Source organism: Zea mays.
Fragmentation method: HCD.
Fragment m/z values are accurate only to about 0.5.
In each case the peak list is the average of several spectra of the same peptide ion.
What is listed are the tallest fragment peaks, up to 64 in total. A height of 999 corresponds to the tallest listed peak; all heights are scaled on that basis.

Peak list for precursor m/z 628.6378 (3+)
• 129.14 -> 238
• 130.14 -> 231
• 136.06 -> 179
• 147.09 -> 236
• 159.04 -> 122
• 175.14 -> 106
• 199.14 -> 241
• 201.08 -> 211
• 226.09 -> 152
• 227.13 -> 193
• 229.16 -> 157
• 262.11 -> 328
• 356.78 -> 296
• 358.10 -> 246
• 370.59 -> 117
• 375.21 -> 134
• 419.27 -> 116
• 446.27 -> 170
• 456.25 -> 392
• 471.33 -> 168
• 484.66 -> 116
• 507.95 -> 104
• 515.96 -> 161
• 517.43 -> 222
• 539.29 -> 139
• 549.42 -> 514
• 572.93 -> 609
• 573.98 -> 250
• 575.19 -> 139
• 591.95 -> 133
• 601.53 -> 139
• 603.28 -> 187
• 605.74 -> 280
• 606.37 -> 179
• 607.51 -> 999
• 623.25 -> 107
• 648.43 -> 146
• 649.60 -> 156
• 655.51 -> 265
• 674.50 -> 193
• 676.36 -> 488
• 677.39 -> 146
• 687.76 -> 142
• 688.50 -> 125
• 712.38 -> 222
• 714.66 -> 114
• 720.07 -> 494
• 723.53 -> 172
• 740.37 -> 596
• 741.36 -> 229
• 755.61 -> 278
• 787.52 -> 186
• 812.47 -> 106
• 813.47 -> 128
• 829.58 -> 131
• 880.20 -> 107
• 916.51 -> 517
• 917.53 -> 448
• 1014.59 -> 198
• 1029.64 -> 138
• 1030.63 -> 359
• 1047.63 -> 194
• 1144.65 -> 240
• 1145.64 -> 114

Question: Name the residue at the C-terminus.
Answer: Lysine, i.e. K.

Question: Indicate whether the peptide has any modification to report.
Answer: Yes. To report: oxidation on M5.

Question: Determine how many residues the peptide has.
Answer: The peptide is 16 residues long.

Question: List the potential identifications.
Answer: RPSDM[Oxidation]HPMEIVEAIDK (confident)

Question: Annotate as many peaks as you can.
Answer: 129.14 [a1 or y1-H2O], 147.09 [y1], 226.09 [a2], 262.11 [y2], 370.59 [b6^2], 375.21 [y3], 419.27 [b7^2], 446.27 [y4], 456.25 [b4], 484.66 [b8^2], 549.42 [b9^2], 572.93 [y10^2], 603.28 [b5], 605.74 [b10^2], 655.51 [b11^2], 674.50 [y6], 712.38 [a6], 720.07 [b12^2], 740.37 [b6], 741.36 [b6 iso1], 755.61 [b13^2], 787.52 [y7], 916.51 [y8], 1047.63 [y9], 1144.65 [y10], 1145.64 [y10 iso1]

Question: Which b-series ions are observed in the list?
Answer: b4, b5, b6, b7, b8, b9, b10, b11, b12 and b13.